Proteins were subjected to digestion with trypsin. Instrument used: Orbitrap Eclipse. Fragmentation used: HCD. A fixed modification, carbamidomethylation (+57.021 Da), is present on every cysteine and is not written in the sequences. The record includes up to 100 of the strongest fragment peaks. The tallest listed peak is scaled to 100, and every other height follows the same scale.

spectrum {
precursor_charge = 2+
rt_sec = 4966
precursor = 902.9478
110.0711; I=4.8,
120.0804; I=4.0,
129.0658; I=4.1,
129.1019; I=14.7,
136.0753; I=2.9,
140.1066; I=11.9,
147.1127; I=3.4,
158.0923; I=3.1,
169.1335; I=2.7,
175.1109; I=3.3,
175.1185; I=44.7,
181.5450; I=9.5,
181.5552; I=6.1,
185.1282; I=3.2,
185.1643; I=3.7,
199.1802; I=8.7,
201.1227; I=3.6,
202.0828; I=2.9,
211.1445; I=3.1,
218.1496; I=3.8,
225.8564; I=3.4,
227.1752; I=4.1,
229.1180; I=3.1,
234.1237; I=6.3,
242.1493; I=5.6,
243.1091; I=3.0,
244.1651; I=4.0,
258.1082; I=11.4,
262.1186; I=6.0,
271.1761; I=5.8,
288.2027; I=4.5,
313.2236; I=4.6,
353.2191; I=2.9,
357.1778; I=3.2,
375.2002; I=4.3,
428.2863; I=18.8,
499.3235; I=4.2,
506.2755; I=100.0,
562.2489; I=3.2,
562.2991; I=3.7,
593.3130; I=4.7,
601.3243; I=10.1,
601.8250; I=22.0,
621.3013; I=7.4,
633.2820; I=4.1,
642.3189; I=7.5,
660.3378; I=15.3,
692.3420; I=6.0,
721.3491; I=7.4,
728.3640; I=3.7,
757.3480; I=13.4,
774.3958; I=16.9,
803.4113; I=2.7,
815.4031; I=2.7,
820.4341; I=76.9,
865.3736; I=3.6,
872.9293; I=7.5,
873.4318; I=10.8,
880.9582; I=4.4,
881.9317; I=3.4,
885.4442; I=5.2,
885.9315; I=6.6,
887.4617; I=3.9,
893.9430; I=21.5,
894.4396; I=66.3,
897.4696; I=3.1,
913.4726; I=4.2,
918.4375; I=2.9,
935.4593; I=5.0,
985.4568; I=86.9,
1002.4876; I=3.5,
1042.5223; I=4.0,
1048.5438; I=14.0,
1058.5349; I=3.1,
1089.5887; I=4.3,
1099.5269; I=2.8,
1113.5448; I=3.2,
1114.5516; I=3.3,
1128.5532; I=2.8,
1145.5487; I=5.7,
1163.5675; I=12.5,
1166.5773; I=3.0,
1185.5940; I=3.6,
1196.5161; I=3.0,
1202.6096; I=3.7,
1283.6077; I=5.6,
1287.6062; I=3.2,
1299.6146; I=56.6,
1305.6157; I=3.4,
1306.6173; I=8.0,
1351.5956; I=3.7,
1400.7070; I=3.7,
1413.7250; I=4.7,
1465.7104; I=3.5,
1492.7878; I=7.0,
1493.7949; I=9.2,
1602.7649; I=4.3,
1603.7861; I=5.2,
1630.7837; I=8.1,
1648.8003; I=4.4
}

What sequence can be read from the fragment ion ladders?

The 2+ precursor ion, m/z 902.9478, has neutral mass 1803.881 Da.

y-ion series, C-terminus onward, starting at 19.018 (water plus a proton):
y1 175.1185: +156.1007 = R
y2 288.2027: +113.0842 = L/I
y4 506.2755: +218.0728 = perhaps A + M(+15.99), or M + S (order unknown)
y5 621.3013: +115.0258 = D
y6 692.3420: +71.0407 = A
y7 820.4341: +128.0921 = K
y8 935.4593: +115.0252 = D
y9 1048.5438: +113.0845 = L/I
y10 1163.5675: +115.0237 = D
Last y -> MH+ (whole peptide): 641.32 = an unassigned stretch

b-ion series, N-terminus onward, starting at 1.007 (a proton):
b(n) 129.0658: +128.0585 = perhaps Q, or A + G (order unknown)
b(n) 258.1082: +129.0424 = E
b(n) 357.1778: +99.0696 = V
b(n) 642.3189: +285.1411 = perhaps E + R, or V + W (order unknown)
b(n) 757.3480: +115.0291 = D
b(n) 985.4568: +228.1088 = perhaps D + L/I, or E + V, or M + P (order unknown)
b(n) 1113.5448: +128.0880 = K
b(n) 1299.6146: +186.0698 = perhaps W, or A + D, or E + G (order unknown)
b(n) 1630.7837: +331.1691 = an unassigned stretch
Step from the final b ion to the whole peptide (MH+ - H2O): 156.09 = R

Combined: {128.0585}EV{285.1411}DLDKAD{218.0728}LR. These steps give only the mass of each gap. Any L could be I.

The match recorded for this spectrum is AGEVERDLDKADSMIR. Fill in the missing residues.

Gap 128.0585 -> AG (128.059)
Gap 285.1411 -> ER (285.144)
Gap 218.0728 -> SM (218.073)
Total: 1803.879 Da calculated, 1803.881 Da from the precursor.

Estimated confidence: high, 99%
Marked peaks: 129.0658: b2, 158.0923: y1-NH3, 175.1185: y1, 201.1227: int(EV-CO), 229.1180: int(EV), 258.1082: b3, 271.1761: y2-NH3, 288.2027: y2, 357.1778: b4, 506.2755: y4, 621.3013: y5, 642.3189: b6, 660.3378: y11^2, 692.3420: y6, 757.3480: b7, 774.3958: y13^2, 803.4113: y7-NH3, 820.4341: y7, 893.9430: prec-H2O^2, 894.4396: prec-NH3^2, 918.4375: y8-NH3, 935.4593: y8, 985.4568: b9, 1048.5438: y9, 1113.5448: b10, 1114.5516: b10 iso1, 1163.5675: y10, 1166.5773: b11-H2O, 1299.6146: b12, 1630.7837: b15